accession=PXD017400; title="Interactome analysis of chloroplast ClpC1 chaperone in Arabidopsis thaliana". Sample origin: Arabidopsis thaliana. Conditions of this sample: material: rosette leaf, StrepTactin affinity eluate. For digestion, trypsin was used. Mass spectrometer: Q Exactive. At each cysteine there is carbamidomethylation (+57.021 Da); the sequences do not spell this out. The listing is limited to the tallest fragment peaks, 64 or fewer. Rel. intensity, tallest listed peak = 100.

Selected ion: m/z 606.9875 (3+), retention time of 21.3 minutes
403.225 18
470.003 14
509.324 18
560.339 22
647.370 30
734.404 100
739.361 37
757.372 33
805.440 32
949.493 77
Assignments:
560.339 y5
647.370 y6
734.404 y7
805.440 y8
403.225 y8 2+
949.493 y10
757.372 b7
739.361 b7-H2O
Proposed peptides:
  EAGLKEEIGSASSGIDKK	90%
Mods: none | Theoretical neutral mass: 1817.9371 Da | Precursor mass error: +2.0 ppm | Backbone bonds with an ion: 6 of 17 | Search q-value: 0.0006